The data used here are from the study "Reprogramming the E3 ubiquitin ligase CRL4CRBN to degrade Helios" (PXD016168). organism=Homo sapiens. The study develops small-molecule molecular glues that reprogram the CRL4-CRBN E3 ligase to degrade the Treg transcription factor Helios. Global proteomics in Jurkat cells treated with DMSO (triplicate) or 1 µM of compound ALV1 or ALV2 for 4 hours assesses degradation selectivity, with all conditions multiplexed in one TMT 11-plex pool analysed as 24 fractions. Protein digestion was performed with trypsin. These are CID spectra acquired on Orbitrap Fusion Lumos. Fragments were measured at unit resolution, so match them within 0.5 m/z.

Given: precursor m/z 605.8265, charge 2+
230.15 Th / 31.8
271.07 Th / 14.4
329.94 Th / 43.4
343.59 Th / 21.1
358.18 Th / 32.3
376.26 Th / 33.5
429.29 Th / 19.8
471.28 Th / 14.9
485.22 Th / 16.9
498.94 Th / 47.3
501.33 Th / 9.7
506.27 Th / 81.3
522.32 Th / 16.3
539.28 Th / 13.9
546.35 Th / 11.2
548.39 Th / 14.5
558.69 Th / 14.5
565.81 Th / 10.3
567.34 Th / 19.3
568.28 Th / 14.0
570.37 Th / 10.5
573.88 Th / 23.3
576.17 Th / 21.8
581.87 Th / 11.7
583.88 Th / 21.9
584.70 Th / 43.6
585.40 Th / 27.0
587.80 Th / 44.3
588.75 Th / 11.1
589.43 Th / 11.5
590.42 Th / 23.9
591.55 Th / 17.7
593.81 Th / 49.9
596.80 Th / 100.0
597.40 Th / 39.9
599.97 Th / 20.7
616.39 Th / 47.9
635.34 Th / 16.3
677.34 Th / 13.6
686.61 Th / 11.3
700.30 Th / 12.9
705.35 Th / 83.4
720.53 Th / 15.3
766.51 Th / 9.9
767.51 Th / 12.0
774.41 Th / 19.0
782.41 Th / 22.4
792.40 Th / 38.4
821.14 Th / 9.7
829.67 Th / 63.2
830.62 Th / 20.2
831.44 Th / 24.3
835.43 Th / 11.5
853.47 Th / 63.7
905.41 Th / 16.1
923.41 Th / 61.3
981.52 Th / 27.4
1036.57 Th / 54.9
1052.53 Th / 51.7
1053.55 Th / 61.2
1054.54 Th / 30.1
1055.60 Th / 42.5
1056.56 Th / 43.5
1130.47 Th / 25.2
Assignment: (+229.16)-QAFESMLR, probability 0.99
Modifications: a TMT 6/10/11-plex tag on the N-terminus
Chemical formula: C50[13C]4H88N13[15N]O15S
Calculated mass: 1209.6379 Da
Mass error: +0.5 ppm
Matched intensity: 35%
Protein's organism: Homo sapiens
Neutral mass: 1209.638 Da
Peak identities:
* 358.18 = b1+
* 429.29 = b2+
* 506.27 = y4+
* 548.39 = a3+
* 596.80 = precursor-H2O++
* 635.34 = y5+
* 677.34 = a4+
* 705.35 = b4+
* 774.41 = b5-H2O+
* 782.41 = y6+
* 792.40 = b5+
* 835.43 = y7-H2O+
* 853.47 = y7+
* 905.41 = b6-H2O+
* 923.41 = b6+
* 1036.57 = b7+